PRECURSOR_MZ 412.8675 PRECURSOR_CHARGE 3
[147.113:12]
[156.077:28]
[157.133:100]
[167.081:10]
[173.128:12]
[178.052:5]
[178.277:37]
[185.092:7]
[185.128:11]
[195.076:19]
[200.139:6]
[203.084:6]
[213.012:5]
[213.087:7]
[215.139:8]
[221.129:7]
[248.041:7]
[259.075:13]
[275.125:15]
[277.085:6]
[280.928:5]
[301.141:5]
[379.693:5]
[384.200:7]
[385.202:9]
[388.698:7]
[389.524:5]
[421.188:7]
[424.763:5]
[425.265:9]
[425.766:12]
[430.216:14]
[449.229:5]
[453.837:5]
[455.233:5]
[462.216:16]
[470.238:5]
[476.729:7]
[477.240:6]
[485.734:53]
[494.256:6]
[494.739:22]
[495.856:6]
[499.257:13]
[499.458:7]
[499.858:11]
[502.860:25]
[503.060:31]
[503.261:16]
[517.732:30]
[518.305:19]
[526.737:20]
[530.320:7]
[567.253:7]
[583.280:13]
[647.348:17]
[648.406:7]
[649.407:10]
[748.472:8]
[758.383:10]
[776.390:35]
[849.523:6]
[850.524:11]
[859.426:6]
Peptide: AIEM(+15.99)EENRTK (prob. 0.99)
Mods: oxidation on M4
Formula: C49H85N15O20S
Calculated mass: 1235.5816 Da
Precursor mass error: -0.8 ppm
Intensity explained: 39%
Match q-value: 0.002
Protein: HAUS augmin-like complex subunit 6 (HAUS6, Q7Z4H7)
Location: 599-608
Measured neutral mass: 1235.581 Da
Order not shown by the fragments: N7-T9
Interpreted peaks:
147.113 y1
157.133 a2
185.128 b2
379.693 y6-18(2+)
388.698 y6(2+)
430.216 y7-64(2+)
462.216 y7(2+)
494.739 y8-64(2+)
517.732 y8-18(2+)
518.305 y4
526.737 y8(2+)
583.280 y9(2+)
647.348 y5
758.383 y6-18
776.390 y6
859.426 y7-64

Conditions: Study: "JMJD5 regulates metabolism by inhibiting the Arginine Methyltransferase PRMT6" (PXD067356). Organisms in this study: Homo sapiens and Mus musculus. PAC digest on HILIC beads (KingFisher) with trypsin; nanoLC on 25 cm Aurora C18 column, 70 min gradient; Orbitrap Fusion Lumos, DIA mode (45 windows). Conditions of this sample: genotype: JMJD5 catalytically dead mutant. Proteins were subjected to digestion with trypsin. How were the spectra acquired? On Orbitrap Fusion Lumos, using HCD.